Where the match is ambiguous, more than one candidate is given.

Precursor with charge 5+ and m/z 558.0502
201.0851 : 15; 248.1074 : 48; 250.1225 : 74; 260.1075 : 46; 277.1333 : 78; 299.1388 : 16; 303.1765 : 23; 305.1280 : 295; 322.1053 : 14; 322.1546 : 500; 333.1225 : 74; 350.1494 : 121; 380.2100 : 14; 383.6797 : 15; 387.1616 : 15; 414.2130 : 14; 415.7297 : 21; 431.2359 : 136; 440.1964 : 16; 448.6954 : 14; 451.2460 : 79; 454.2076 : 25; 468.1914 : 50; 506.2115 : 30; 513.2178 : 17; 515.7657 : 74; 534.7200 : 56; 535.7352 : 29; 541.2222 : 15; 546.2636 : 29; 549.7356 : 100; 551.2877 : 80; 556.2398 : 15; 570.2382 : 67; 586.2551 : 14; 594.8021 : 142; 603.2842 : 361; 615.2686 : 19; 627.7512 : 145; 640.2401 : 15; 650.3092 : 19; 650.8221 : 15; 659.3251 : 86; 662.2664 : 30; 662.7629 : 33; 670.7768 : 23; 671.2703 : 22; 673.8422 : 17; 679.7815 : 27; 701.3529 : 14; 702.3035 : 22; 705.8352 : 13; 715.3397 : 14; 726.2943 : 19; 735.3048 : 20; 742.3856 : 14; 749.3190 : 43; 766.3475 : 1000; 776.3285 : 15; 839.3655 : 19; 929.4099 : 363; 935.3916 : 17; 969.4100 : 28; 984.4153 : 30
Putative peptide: RDDVESHGDGADSQESAEAAAEEVRR
Chance of being right: 0.99
Modifications: none
Elemental formula: C108H172N38O49
Monoisotopic mass: 2785.2135 Da
Bond coverage: 17 of 25
Protein's organism: Cupriavidus metallidurans
Peak identities:
299.1388 → b5-H2O²⁺
380.2100 → y6²⁺
387.1616 → b3
415.7297 → y7²⁺
448.6954 → b8²⁺
451.2460 → y8²⁺
506.2115 → b9²⁺
515.7657 → y9²⁺
534.7200 → b10²⁺
551.2877 → y10²⁺
570.2382 → b11²⁺
594.8021 → y11²⁺
615.2686 → b5
627.7512 → b12²⁺
650.3092 → y12-H2O²⁺
659.3251 → y12²⁺
662.2664 → b13-H2O²⁺
662.7629 → b13-NH3²⁺
671.2703 → b13²⁺
702.3035 → b6
726.2943 → b14-H2O²⁺
735.3048 → b14²⁺
742.3856 → y6-NH3
839.3655 → b7
Likely interfering peptide: WYYGDQQR, 2+, precursor 558.25. Ions: y2 303.1765, b2 350.1494, y3 431.2359, y4 546.2636, y5 603.2842, y6 766.3475, y7 929.4099

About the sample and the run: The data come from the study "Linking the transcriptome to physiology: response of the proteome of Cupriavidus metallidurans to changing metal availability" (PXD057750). Source organism: Cupriavidus metallidurans CH34. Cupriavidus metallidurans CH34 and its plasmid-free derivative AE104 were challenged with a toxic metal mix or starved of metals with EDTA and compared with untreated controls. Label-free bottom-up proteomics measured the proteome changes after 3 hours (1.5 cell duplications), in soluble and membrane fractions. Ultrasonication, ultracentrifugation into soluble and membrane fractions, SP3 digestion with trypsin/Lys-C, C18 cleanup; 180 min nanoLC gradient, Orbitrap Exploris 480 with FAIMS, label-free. Sample details: medium: Tris-buffered mineral salt medium with sodium gluconate. The sample was digested using trypsin. Acquisition details: instrument Orbitrap Exploris 480, fragmentation HCD.